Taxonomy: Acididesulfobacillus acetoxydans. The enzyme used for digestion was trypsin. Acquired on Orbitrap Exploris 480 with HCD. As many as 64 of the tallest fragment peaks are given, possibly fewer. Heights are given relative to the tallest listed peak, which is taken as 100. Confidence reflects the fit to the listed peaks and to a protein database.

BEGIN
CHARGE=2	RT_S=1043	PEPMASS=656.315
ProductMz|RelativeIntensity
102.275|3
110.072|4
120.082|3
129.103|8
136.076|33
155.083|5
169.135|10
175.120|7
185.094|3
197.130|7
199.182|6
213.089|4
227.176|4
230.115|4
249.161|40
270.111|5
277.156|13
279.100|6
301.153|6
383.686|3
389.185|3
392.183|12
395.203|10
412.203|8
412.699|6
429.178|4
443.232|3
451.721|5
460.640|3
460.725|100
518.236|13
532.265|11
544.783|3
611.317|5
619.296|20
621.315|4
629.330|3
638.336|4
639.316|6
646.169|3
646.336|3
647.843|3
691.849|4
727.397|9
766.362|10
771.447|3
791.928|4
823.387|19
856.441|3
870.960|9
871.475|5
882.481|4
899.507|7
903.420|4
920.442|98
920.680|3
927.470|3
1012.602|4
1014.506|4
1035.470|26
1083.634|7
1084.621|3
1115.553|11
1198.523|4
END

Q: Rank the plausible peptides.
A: {"LYDPGFSHGYR": "confident"}

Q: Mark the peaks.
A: 175.120 y1, 395.203 y3, 532.265 y4, 619.296 y5, 766.362 y6, 383.686 y6^2+, 823.387 y7, 412.203 y7^2+, 920.442 y8, 460.725 y8^2+, 1035.470 y9, 518.236 y9^2+, 1198.523 y10, 277.156 b2, 392.183 b3, 903.420 y8-NH3, 451.721 y8-H2O^2+, 249.161 a2, 155.083 internal PG, 185.094 internal DP-CO, 213.089 internal DP, 270.111 internal DPG, 279.100 internal YD, 389.185 internal PGFS, 110.072 imm. H, 120.082 imm. F, 136.076 imm. Y
Likely also present: TQAIQNNAALLR/2 at m/z 656.87, with 230.115 b2, 301.153 b3, 771.447 y7, 899.507 y8, 1083.634 y10